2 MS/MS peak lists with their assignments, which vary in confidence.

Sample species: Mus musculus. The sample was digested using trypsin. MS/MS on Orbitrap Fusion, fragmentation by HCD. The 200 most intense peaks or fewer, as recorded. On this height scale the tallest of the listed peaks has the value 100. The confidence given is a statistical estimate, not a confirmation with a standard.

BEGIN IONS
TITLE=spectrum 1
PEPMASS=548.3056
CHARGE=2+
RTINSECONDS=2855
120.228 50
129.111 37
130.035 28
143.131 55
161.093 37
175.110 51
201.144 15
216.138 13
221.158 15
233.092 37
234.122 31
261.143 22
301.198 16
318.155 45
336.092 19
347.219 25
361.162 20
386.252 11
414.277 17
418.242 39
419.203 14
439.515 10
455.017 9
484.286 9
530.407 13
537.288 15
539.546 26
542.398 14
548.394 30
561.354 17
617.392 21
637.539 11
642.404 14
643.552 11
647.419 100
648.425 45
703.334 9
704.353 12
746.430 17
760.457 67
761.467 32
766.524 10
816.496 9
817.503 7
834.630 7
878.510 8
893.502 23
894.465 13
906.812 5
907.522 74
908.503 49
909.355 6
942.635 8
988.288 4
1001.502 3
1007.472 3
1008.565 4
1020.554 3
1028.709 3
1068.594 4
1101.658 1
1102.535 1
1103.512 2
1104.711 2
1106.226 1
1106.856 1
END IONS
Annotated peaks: 347.219 is y3; 760.457 is y7; 907.522 is y8; 1008.565 is y9; 216.138 is y2-H2O; 318.155 is b3-H2O; 161.093 is a2; 761.467 is y7 M+1
Candidate: STFISNVLSK
Reliability: favoured

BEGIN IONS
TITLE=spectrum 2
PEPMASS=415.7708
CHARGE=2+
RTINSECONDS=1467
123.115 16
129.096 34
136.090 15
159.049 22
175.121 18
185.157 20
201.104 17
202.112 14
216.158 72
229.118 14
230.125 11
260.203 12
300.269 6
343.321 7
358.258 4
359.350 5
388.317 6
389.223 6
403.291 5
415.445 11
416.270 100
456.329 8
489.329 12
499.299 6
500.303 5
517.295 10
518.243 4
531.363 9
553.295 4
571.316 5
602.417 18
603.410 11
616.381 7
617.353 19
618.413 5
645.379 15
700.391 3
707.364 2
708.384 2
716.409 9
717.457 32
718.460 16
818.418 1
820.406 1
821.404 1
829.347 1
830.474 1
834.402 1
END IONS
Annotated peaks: 260.203 is y2; 489.329 is y4; 602.417 is y5; 717.457 is y6; 229.118 is b2; 603.410 is y5 M+1; 718.460 is y6 M+1
Candidate: LDLTKLK
Reliability: probable
Intensity explained: 19%; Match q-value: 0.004; Species: Mus musculus; Residues the ladder does not order: T4-K5, L6-K7